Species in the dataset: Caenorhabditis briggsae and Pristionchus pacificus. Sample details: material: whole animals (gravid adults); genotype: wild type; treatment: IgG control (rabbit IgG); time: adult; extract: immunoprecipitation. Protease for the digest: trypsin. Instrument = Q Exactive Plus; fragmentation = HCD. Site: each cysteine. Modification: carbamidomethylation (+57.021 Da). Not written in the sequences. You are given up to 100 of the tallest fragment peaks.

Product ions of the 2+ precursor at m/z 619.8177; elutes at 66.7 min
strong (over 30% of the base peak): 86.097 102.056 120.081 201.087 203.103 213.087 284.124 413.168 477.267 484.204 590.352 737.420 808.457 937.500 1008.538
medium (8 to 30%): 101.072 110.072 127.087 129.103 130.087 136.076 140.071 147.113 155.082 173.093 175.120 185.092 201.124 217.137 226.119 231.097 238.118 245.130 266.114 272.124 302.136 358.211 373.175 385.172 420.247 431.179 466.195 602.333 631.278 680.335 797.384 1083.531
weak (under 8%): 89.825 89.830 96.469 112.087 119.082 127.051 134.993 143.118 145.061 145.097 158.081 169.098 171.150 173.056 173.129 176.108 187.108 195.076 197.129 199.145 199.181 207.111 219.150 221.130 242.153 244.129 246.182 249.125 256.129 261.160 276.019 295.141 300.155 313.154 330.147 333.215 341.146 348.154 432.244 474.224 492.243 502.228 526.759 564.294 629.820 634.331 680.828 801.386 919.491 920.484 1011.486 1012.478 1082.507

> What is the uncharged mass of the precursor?
The m/z less the proton mass (1.00728), all multiplied by 2, is 1237.621 Da.

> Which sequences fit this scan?
ETAEAFLGSSVK
Chance of being right: 99%
Not ruled out: none in contention

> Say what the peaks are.
86.10	immonium L/I
102.06	a1
120.08	immonium F
127.05	int. GS-18
129.10	y1-18
130.09	y1-17
145.06	int. GS
145.10	int. TA-28
147.11	y1
155.08	int. TA-18
169.10	int. SV-18
173.09	int. TA
187.11	int. SV
201.09	int. AE
203.10	a2
213.09	b2-18
231.10	b2
246.18	y2
261.16	int. FL
272.12	int. AEA
284.12	b3-18
302.14	b3
330.15	int. EAF-18
333.22	y3
348.15	int. EAF
373.18	int. TAEA
413.17	b4-18
420.25	y4
431.18	b4
477.27	y5
484.20	b5-18
590.35	y6
631.28	b6-18
737.42	y7
801.39	b8-18
808.46	y8
919.49	y9-18
937.50	y9
1008.54	y10